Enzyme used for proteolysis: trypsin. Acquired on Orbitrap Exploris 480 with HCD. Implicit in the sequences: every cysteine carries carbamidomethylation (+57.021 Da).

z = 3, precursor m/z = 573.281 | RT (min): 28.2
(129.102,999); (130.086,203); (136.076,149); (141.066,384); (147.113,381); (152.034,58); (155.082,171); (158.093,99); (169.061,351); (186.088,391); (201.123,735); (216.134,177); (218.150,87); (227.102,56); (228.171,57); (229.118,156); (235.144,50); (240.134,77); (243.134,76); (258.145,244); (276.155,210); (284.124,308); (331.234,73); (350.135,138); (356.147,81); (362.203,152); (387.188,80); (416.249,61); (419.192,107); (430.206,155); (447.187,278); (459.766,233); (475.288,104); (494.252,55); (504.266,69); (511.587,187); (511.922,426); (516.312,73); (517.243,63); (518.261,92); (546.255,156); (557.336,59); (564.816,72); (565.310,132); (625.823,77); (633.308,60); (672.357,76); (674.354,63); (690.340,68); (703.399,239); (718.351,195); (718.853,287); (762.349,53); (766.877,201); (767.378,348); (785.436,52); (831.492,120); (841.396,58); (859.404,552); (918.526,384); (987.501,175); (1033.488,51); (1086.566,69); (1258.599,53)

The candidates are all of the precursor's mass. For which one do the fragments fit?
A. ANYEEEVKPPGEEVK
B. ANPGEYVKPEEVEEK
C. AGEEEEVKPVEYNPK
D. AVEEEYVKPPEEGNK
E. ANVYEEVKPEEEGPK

Option B. Matched b and y ions per candidate: 4 for A, 13 for B, 1 for C, 1 for D and 3 for E.

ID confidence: confident
Peak annotations: 129.102 y1-H2O+; 130.086 y1-NH3+; 136.076 imm. Y; 147.113 y1+; 158.093 a2+; 169.061 b2-NH3+; 186.088 b2+; 258.145 y2-H2O+; 276.155 y2+; 284.124 internal-PGE; 350.135 internal-GEY; 356.147 internal-PEE; 387.188 y3-H2O+; 430.206 y7++; 447.187 internal-PGEY; 494.252 y8++; 504.266 y4+; 511.587 y13+++; 546.255 internal-PGEYV; 633.308 y5+; 674.354 internal-PGEYVK; 718.351 y12++; 718.853 y12++ iso1; 762.349 y6+; 766.877 y13++; 767.378 y13++ iso1; 841.396 y7-H2O+; 859.404 y7+; 987.501 y8+; 1086.566 y9+